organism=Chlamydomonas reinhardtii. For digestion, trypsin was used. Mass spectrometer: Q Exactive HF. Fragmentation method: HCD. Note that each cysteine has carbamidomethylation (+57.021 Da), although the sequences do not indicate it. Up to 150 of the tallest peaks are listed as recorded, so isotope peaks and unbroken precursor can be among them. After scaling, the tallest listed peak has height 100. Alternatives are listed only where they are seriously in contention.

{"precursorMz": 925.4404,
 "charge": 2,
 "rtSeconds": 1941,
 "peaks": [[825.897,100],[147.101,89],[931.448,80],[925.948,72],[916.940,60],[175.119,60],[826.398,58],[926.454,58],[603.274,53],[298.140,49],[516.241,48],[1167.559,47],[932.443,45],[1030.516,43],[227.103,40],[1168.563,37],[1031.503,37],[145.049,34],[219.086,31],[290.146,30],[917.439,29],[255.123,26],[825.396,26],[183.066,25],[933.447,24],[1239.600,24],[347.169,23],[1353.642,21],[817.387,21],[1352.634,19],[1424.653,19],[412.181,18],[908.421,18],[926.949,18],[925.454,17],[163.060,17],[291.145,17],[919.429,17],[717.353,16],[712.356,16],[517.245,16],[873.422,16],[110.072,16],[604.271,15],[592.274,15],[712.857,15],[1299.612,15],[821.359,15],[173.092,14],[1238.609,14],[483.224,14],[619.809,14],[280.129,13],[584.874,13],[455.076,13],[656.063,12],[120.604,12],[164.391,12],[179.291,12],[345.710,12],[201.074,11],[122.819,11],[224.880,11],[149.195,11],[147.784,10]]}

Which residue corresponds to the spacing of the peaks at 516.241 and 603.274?
Between the peaks lies a gap of 87.033, matching serine (S), for which the residue mass is 87.032.

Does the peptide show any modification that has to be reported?
No, there is none to report.

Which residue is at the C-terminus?
Arginine [R].

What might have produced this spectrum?
  EAPEANAHVSQLSPEDR [99%]

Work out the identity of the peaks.
110.072 [imm. H]; 173.092 [a2]; 175.119 [y1]; 227.103 [internal-PE]; 280.129 [b3-H2O]; 290.146 [y2]; 298.140 [b3]; 412.181 [internal-PEAN]; 516.241 [y4]; 517.245 [y4 M+1]; 603.274 [y5]; 604.271 [y5 M+1]; 619.809 [y11^2+]; 712.356 [y13^2+]; 712.857 [y13^2+ M+1]; 825.396 [y15^2+]; 919.429 [b9]; 931.448 [y8]; 932.443 [y8 M+1]; 933.447 [y8 M+2]; 1030.516 [y9]; 1238.609 [y11]

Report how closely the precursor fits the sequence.
Computed m/z 925.4374, giving +3.3 ppm error.

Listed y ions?
y1, y2, y4, y5, y8, y9, y11, y13 and y15.

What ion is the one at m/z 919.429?
The ion observed at m/z 919.429 is b9. It represents the first 9 residues (EAPEANAHV), charge 1+.